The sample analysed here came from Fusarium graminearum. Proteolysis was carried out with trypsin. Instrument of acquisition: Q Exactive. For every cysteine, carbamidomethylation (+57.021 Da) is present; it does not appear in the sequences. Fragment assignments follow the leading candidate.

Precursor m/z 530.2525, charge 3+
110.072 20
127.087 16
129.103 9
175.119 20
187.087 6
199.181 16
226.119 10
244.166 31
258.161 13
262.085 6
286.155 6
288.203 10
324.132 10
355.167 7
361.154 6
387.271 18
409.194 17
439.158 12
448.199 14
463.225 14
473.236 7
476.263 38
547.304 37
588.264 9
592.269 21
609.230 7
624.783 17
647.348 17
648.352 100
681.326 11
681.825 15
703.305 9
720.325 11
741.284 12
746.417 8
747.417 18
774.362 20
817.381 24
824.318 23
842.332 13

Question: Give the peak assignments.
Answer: y1 +R at 175.119 | y2 +I at 288.203 | y3 +V at 387.271 | y4 +C at 547.304 | y5 +T at 648.352 | y6 +V at 747.417 | b3 +DAH at 324.132 | b4 +D at 439.158 | b8 at 741.284 | b9 +T at 842.332 | b6-H2O at 609.230 | b9-H2O at 824.318 | internal TC at 262.085 | internal VTC at 361.154 | imm H at 110.072

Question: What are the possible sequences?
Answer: DAHDSTGGTVTCVIR - 99%
Looks chimeric with: HGPLAPLSPQEGSGSR (3+), giving y5 at 463.225 | b5 at 476.263 | y6 at 592.269 | y7 at 720.325 | y8 at 817.381